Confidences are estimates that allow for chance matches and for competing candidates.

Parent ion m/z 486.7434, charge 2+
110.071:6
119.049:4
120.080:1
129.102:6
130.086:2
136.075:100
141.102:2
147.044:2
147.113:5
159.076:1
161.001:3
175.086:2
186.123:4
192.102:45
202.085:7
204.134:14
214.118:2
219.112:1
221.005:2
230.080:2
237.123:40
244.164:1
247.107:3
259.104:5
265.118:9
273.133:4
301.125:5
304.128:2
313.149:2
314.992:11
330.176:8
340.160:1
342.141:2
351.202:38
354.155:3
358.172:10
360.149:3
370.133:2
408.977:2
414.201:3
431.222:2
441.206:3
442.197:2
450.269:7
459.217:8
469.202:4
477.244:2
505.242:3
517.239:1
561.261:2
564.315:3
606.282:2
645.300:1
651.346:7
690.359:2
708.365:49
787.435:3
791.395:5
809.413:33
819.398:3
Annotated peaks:
  120.080 imm F
  129.102 y1-H2O
  130.086 y1-NH3
  136.075 imm Y
  147.113 y1
  159.076 internal TG
  186.123 y2-H2O
  204.134 y2
  214.118 internal NV
  237.123 a2
  247.107 b2-H2O
  259.104 internal GSN
  265.118 b2
  304.128 b3-H2O
  351.202 y3
  358.172 internal GSNV
  360.149 internal TGSN
  450.269 y4
  564.315 y5
  651.346 y6
  690.359 y7-H2O
  708.365 y7
  809.413 y8
Putative peptide: YTGSNVFGK
ID confidence: firm, 99%
Other possibilities: none in contention
Modifications: none | Formula: C44H65N11O14 | Mass error: +1.0 ppm | Backbone bonds with an ion: 8 of 8 | Observed mass: 971.472 Da

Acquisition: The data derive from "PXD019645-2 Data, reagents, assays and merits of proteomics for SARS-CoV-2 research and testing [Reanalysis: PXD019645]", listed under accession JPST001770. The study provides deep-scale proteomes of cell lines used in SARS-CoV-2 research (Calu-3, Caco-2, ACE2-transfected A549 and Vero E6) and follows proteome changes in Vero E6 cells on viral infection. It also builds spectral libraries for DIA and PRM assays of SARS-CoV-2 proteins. Cleaved with trypsin. Analysis was carried out on Orbitrap Fusion Lumos.